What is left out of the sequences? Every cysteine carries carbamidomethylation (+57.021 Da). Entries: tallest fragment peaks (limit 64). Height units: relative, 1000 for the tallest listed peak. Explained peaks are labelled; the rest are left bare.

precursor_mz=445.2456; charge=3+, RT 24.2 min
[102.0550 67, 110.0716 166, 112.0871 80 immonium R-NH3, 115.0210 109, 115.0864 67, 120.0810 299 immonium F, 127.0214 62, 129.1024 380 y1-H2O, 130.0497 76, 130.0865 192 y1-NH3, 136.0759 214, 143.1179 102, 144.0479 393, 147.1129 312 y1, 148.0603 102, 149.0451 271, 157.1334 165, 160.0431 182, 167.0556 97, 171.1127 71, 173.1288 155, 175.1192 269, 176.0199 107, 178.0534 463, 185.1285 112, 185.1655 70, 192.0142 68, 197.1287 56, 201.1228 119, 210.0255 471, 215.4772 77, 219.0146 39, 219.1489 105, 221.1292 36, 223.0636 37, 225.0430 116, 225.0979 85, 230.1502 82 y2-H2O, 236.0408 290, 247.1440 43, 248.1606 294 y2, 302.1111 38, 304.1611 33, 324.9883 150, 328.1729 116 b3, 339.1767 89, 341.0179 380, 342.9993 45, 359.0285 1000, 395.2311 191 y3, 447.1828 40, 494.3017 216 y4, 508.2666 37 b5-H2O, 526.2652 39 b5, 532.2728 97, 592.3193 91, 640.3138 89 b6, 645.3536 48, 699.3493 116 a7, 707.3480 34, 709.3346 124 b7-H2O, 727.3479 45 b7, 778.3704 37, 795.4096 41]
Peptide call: GNRPTNSIVFTK - 99%
Modified residues: none | Error: -0.0 ppm | Intensity explained: 27% | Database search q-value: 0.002 | Measured neutral mass: 1332.715 Da

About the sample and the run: The biological source of the sample is Mus musculus. The study asks whether obesity and type 2 diabetes-like metabolic conditions increase glycation, glycoxidation and carbonylation of proteins in antigen presenting cells. Dendritic cells were isolated from leptin-deficient Ob/Ob mice and age-matched C57BL/6 controls in biological triplicates, and label-free bottom-up proteomics mapped redox-mediated post-translational modifications. Digest: trypsin. The mass spectrometer used for acquisition was Q Exactive HF.